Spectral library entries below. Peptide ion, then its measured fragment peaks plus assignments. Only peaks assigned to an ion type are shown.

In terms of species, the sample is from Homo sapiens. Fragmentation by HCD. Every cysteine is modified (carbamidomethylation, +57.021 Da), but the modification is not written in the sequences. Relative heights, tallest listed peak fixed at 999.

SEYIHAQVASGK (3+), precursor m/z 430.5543
101.071 : 145 = Q immonium; 102.055 : 144 = E immonium; 110.072 : 521 = H immonium; 129.102 : 847 = y1-H2O; 130.086 : 223 = y1-NH3; 136.076 : 580 = Y immonium
147.113 : 335 = y1; 186.123 : 139 = y2-H2O; 189.087 : 917 = a2; 204.134 : 257 = y2; 217.081 : 336 = b2; 291.166 : 216 = y3
362.205 : 152 = y4; 399.217 : 999 = y8(2+); 414.215 : 172 = int(YIH); 537.291 : 290 = y10(2+); 589.330 : 160 = y6; 660.366 : 517 = y7
797.426 : 399 = y8
Probability: 0.99